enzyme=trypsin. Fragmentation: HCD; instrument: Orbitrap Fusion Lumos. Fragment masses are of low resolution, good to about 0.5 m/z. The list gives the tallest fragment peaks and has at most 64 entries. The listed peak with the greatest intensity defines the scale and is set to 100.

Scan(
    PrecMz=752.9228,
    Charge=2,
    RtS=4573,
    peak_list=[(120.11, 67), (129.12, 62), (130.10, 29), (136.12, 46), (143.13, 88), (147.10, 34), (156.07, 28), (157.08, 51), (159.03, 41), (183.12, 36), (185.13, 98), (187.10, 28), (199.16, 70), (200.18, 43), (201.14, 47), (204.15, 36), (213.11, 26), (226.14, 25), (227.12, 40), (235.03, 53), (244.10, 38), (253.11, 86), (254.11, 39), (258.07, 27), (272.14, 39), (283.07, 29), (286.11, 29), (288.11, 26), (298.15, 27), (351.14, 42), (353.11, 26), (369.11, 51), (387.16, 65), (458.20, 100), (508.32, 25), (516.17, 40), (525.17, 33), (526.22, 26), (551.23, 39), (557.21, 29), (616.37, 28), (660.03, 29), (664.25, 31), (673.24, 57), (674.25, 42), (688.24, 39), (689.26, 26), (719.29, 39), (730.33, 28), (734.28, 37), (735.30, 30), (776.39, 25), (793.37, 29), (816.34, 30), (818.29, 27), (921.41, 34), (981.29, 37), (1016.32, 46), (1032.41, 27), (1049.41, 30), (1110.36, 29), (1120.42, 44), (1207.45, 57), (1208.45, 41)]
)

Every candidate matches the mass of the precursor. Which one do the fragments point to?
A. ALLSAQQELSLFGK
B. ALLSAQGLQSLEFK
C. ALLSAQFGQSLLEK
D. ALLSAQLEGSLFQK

Option A: ALLSAQQELSLFGK. Matched b and y ions per candidate: 13 for A, 8 for B, 8 for C and 8 for D.

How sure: very strong
Assigned peaks:
Imm-F 120.11
y1 147.10
a2 157.08
b2 185.13
y2-NH3 187.10
y2 204.15
b3 298.15
y3 351.14
y9 2+ 525.17
y5 551.23
y6 664.25
y7-NH3 776.39
y7 793.37
y8 921.41
y9-NH3 1032.41
y9 1049.41
y10 1120.42
y11 1207.45
y11 M+1 1208.45